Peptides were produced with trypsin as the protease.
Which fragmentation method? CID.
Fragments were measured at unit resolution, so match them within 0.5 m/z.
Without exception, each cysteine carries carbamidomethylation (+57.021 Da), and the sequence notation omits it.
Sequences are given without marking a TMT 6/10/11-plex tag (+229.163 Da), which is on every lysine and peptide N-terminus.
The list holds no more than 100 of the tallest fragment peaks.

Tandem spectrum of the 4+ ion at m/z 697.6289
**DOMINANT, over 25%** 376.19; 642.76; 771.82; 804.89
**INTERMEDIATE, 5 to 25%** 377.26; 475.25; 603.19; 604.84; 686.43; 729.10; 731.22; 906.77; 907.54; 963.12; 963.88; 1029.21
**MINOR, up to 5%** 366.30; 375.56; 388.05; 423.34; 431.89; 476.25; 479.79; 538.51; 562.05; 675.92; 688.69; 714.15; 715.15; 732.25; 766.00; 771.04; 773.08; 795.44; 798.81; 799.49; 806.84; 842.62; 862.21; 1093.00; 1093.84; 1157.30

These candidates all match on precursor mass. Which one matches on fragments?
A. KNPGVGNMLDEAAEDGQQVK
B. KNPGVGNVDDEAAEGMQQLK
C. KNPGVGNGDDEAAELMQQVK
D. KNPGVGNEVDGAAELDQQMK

It's C: KNPGVGNGDDEAAELMQQVK.

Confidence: 0.99
Fragment matches:
y1: 376.19
y2: 475.25
y3: 603.19
y4: 731.22
y5: 862.21
y5^2: 431.89
y10^2: 688.69
b11^2: 771.82
b12^2: 806.84
b13^2: 842.62
b14^2: 906.77
b15^2: 963.88
b16^2: 1029.21
b17^2: 1093.00
y1 iso1: 377.26
y2 iso1: 476.25
y4 iso1: 732.25